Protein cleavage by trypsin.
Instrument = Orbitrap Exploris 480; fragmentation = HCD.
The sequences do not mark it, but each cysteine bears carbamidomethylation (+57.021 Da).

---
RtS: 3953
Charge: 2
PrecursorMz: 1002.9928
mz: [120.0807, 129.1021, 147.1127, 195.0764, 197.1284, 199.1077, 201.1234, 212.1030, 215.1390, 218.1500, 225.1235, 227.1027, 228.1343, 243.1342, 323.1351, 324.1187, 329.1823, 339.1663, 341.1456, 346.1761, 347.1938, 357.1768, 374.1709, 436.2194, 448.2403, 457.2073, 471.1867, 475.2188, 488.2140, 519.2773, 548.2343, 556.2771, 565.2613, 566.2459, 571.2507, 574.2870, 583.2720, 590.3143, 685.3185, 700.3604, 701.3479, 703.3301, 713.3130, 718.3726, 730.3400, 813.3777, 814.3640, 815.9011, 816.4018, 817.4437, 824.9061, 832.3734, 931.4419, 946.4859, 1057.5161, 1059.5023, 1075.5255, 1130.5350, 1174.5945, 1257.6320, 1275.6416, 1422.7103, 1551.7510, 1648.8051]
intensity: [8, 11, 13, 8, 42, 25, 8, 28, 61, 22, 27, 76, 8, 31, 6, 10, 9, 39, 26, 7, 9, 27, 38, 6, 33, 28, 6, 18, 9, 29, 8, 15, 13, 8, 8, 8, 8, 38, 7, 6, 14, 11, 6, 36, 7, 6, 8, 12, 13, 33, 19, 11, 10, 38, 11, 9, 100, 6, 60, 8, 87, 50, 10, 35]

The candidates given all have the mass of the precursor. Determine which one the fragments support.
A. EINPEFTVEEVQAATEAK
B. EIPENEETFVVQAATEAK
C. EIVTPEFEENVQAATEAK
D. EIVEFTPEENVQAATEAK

A = EINPEFTVEEVQAATEAK.

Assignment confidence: very strong
Matched peaks:
* 1075.5255 = y10
* 1275.6416 = y12
* 227.1027 = PE internal
* 215.1390 = a2
* 1174.5945 = y11
* 1422.7103 = y13
* 339.1663 = b3-H2O
* 946.4859 = y9
* 590.3143 = y6
* 374.1709 = PEF internal
* 718.3726 = y7
* 1648.8051 = y15
* 448.2403 = y4
* 817.4437 = y8
* 243.1342 = b2
* 519.2773 = y5
* 212.1030 = NP internal
* 357.1768 = b3
* 225.1235 = b2-H2O
* 341.1456 = NPE internal
* 199.1077 = PE-CO internal
* 218.1500 = y2
* 824.9061 = y15++
* 475.2188 = PEFT internal
* 701.3479 = y7-NH3
* 816.4018 = y15-H2O++ isotope
* 147.1127 = y1
* 565.2613 = b5-H2O
* 815.9011 = y15-H2O++
* 1057.5161 = y10-H2O
* 703.3301 = PEFTVE internal
* 129.1021 = y1-H2O
* 1551.7510 = y14
* 347.1938 = y3
* 488.2140 = NPEF internal
* 1059.5023 = b9
* 329.1823 = a3
* 574.2870 = PEFTV internal
* 583.2720 = b5
* 566.2459 = b5-NH3
* 1257.6320 = y12-H2O
* 120.0807 = immonium F
* 228.1343 = IN internal
* 814.3640 = b7-NH3
* 201.1234 = y2-NH3
* 730.3400 = b6
* 436.2194 = b4-H2O
* 323.1351 = NPE-H2O internal
* 813.3777 = b7-H2O
* 713.3130 = b6-NH3
* 700.3604 = y7-H2O